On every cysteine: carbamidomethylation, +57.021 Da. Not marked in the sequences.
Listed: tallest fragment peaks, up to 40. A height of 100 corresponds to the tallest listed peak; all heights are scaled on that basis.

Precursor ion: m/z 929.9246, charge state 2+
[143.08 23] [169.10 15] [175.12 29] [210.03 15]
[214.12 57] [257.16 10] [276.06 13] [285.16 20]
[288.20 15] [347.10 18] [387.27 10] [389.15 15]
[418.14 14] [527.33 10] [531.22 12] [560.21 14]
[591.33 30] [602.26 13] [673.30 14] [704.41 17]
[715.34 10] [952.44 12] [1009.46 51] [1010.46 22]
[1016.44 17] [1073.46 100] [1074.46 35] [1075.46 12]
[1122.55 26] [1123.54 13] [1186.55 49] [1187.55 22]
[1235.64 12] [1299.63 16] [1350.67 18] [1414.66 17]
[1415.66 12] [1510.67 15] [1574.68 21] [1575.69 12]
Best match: [+42.0106]-ELRNQS[+79.9663]S[+79.9663]GLLDVGLR, leaning / KEEASSPGAGEGPAEEGTR, doubtful
Labelled peaks for the first candidate: {"y1": 175.12, "y2": 288.20, "y9": 1009.46, "y13": 1574.68, "b2": 285.16, "b10-H3PO4(2+)": 602.26, "a2": 257.16, "a4": 527.33, "y9 M+1": 1010.46, "y13 M+1": 1575.69}

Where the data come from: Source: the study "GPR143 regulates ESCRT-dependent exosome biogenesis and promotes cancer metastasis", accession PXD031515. The sample analysed here came from Homo sapiens. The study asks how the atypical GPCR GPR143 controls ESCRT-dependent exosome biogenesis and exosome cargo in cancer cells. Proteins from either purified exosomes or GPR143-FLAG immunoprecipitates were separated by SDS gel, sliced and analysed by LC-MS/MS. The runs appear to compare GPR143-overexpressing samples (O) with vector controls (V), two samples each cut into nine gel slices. Instrument: Q Exactive. Fragments were measured at unit resolution, so match them within 0.5 m/z.